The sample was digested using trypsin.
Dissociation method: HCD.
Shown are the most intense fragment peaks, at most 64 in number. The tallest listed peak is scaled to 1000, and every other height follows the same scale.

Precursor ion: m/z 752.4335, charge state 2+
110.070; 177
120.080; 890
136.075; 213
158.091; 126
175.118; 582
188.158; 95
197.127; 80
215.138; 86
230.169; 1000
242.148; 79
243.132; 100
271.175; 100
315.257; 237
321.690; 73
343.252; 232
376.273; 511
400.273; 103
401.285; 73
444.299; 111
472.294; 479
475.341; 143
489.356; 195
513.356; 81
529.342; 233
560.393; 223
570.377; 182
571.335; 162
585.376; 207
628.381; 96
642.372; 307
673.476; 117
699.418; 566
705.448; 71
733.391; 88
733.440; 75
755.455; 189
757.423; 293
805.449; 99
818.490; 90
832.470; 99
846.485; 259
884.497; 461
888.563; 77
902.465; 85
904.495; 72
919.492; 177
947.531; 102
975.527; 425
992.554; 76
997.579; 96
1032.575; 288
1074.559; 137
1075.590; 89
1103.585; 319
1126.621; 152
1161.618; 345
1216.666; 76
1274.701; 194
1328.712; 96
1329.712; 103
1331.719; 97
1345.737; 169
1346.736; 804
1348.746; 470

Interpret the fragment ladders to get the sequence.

Taking the precursor at m/z 752.4335 with its charge of 2+, we get a neutral mass of 1502.852 Da.

y series (read from the C-terminus; start 19.018, water plus a proton):
y1 175.118: +156.100 = R
y3 401.285: +226.167 = tentatively L/I + L/I
y4 529.342: +128.057 = Q
y6 805.449: +276.107 = tentatively E + F, order unknown
y7 919.492: +114.043 = N
y8 1032.575: +113.083 = L/I
y9 1161.618: +129.043 = E
From the end of the y ladder to the whole peptide (MH+): 342.24 = L/I with the terminal +229.16

b series, reading in from the N-terminus, initial value a proton (1.007):
b1 343.252: +342.245 = L/I with the terminal +229.16
b2 472.294: +129.042 = E
b3 585.376: +113.082 = L/I
b4 699.418: +114.042 = N
b5 846.485: +147.067 = F
b6 975.527: +129.042 = E
b7 1103.585: +128.058 = Q
b8 1216.666: +113.081 = L/I
MH+ - H2O - last b ion: 269.18 = tentatively L/I + R, order unknown

Given the precursor mass, the b ion at 1216.666 and the y ion at 175.118 break bonds that are 113.08 apart: L/I

The peptide comes out as (+229.16)-LEINFEQLLR, calculated mass 1502.866 Da. The masses do not tell L from I, so that choice is not read from the ladders.

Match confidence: 0.99
Annotated peaks: 120.08: immonium F, 158.09: y1-NH3, 175.12: y1, 215.14: internal EI-CO, 230.17: tag ion, 242.15: internal QL, 243.13: internal EI, 271.18: y2-NH3, 315.26: a1, 343.25: b1, 401.29: y3, 444.30: a2, 472.29: b2, 529.34: y4, 585.38: b3, 699.42: b4, 805.45: y6, 818.49: a5, 846.49: b5, 902.47: y7-NH3, 919.49: y7, 947.53: a6, 975.53: b6, 1032.58: y8, 1075.59: a7, 1103.59: b7, 1161.62: y9, 1216.67: b8
Likely interfering peptide: (+229.16)-NVQALEIELQSQLALK(+229.16), 3+, precursor 752.45. Ions: 376.27: y1, 489.36: y2, 560.39: y3, 571.34: b3, 642.37: b4, 673.48: y4, 755.46: b5, 884.50: b6, 888.56: y6, 997.58: b7, 1126.62: b8